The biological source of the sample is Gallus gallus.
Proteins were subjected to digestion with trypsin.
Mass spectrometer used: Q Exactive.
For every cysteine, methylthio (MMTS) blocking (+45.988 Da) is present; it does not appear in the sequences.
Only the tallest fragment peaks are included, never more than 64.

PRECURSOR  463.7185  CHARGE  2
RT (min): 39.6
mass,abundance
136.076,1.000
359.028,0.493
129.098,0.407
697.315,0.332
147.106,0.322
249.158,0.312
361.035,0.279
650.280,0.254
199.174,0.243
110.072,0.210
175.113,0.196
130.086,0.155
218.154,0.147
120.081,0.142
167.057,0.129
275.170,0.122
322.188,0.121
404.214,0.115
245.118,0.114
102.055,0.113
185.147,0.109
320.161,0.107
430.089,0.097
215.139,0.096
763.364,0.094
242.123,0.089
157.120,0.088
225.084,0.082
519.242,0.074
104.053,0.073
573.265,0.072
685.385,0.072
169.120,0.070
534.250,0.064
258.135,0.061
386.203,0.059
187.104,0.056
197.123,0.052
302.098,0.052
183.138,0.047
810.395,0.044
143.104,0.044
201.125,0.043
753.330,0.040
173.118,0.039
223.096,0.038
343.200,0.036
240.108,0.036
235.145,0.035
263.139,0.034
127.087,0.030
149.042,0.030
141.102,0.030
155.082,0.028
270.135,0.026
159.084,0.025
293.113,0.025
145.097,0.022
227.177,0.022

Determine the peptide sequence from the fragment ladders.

Precursor at m/z 463.7185 and 2+, hence neutral mass 925.422 Da.

From the C-terminus, the y series, with water plus one proton (19.018) as its origin:
y? 275.170: +256.152 = a gap consistent with K + Q
y? 404.214: +129.044 = E
y? 519.242: +115.028 = D
y? 650.280: +131.038 = M
y? 763.364: +113.084 = L/I
The last y ion falls 163.07 short of MH+, which corresponds to Y

Combined: YLMDE{256.152}. These steps give only the mass of each gap. Read L as L or I.

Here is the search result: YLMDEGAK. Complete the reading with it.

GAK weighs 256.154, for the gap of 256.152.
The whole peptide comes to 925.422 Da, against 925.422 measured.

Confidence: 99%
Assigned peaks:
136.076  immonium Y
249.158  a2+
650.280  y6+
130.086  y1-NH3+
275.170  y3+
404.214  y4+
102.055  immonium E
763.364  y7+
519.242  y5+
104.053  immonium M
386.203  y4-H2O+
302.098  int. DEG
201.125  y2-NH3+